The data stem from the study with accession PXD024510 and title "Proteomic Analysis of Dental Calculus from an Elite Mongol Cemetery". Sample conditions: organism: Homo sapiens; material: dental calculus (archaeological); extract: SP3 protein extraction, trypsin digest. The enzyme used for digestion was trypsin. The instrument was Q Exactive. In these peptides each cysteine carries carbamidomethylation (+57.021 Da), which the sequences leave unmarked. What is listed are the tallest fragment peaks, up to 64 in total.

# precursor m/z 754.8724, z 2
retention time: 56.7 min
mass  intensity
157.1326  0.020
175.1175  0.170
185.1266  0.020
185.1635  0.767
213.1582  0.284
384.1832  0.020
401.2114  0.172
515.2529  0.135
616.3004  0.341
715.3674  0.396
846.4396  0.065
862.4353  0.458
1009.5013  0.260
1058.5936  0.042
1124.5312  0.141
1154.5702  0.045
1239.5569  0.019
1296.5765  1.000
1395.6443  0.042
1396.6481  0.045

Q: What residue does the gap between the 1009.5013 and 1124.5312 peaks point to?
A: The observed gap, 115.0299, agrees with the residue mass of aspartate (D), 115.0269.

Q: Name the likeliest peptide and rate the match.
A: IVGDDFFVTNPER
Reliability: 99%

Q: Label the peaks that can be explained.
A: 175.1175 [y1] | 185.1635 [a2] | 213.1582 [b2] | 384.1832 [y3-NH3] | 401.2114 [y3] | 515.2529 [y4] | 616.3004 [y5] | 715.3674 [y6] | 862.4353 [y7] | 1009.5013 [y8] | 1124.5312 [y9] | 1239.5569 [y10] | 1296.5765 [y11] | 1395.6443 [y12] | 1396.6481 [y12 iso1]